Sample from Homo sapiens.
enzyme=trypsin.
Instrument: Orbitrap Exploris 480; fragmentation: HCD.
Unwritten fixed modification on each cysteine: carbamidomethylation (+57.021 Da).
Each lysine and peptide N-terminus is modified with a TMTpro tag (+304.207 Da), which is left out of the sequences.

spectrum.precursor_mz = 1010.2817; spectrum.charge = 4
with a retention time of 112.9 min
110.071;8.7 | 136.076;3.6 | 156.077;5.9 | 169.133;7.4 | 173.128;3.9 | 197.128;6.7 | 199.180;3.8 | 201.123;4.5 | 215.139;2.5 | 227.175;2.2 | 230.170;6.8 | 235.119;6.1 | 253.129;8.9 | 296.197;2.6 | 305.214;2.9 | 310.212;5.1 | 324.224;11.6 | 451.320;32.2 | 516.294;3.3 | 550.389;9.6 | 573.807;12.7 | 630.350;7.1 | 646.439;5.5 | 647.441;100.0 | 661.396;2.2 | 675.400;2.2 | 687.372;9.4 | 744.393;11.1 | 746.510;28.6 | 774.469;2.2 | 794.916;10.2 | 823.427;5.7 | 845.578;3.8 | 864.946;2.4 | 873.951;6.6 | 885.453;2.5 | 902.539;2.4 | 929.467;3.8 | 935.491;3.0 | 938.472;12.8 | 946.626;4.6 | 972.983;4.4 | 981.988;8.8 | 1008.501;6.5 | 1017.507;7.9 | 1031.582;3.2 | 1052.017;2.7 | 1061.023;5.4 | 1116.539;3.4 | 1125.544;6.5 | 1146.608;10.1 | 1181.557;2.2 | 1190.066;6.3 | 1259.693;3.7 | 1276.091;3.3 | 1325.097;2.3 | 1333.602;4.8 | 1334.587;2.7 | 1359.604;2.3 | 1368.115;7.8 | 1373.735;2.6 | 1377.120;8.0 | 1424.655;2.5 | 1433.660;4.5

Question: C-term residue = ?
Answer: Lysine (K)

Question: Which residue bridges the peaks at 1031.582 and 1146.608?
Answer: Observed difference: 115.026. Matching residue: aspartate (D). Residue mass: 115.027.

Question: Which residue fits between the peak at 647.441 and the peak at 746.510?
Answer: The observed gap, 99.069, agrees with the residue mass of valine (V), 99.068.

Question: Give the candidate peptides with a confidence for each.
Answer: RAEQIEDINNTGTESASEEGDDSLLITVVPVK
Estimated confidence: 99%

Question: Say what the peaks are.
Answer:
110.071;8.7 n/a | 136.076;3.6 n/a | 156.077;5.9 n/a | 169.133;7.4 int. VP-CO | 173.128;3.9 int. SL-CO | 197.128;6.7 int. VP | 199.180;3.8 int. LL-CO | 201.123;4.5 int. SL | 215.139;2.5 int. IT | 227.175;2.2 int. LL | 230.170;6.8 n/a | 235.119;6.1 n/a | 253.129;8.9 n/a | 296.197;2.6 int. VVP | 305.214;2.9 intact tag | 310.212;5.1 n/a | 324.224;11.6 y3++ | 451.320;32.2 y1+ | 516.294;3.3 b6++ | 550.389;9.6 y2+ | 573.807;12.7 b7++ | 630.350;7.1 b8++ | 646.439;5.5 n/a | 647.441;100.0 y3+ | 661.396;2.2 b3+ | 675.400;2.2 n/a | 687.372;9.4 b9++ | 744.393;11.1 b10++ | 746.510;28.6 y4+ | 774.469;2.2 n/a | 794.916;10.2 b11++ | 823.427;5.7 b12++ | 845.578;3.8 y5+ | 864.946;2.4 b13-H2O++ | 873.951;6.6 b13++ | 885.453;2.5 n/a | 902.539;2.4 b5+ | 929.467;3.8 b14-H2O++ | 935.491;3.0 n/a | 938.472;12.8 b14++ | 946.626;4.6 y6+ | 972.983;4.4 b15-H2O++ | 981.988;8.8 b15++ | 1008.501;6.5 b16-H2O++ | 1017.507;7.9 b16++ | 1031.582;3.2 b6+ | 1052.017;2.7 b17-H2O++ | 1061.023;5.4 b17++ | 1116.539;3.4 b18-H2O++ | 1125.544;6.5 b18++ | 1146.608;10.1 b7+ | 1181.557;2.2 b19-NH3++ | 1190.066;6.3 b19++ | 1259.693;3.7 b8+ | 1276.091;3.3 b21++ | 1325.097;2.3 b22-NH3++ | 1333.602;4.8 b22++ | 1334.587;2.7 n/a | 1359.604;2.3 n/a | 1368.115;7.8 b23-H2O++ | 1373.735;2.6 b9+ | 1377.120;8.0 b23++ | 1424.655;2.5 b24-H2O++ | 1433.660;4.5 b24++

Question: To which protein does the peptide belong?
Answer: Nexilin (NEXN, Q0ZGT2), residues 146 to 177.

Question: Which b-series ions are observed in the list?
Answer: b3, b5, b6, b7, b8, b9, b10, b11, b12, b13, b14, b15, b16, b17, b18, b19, b21, b22, b23 and b24.

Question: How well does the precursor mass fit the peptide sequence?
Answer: Calc. m/z 1010.2807, error +1.0 ppm.

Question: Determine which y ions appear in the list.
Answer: y1, y2, y3, y4, y5 and y6.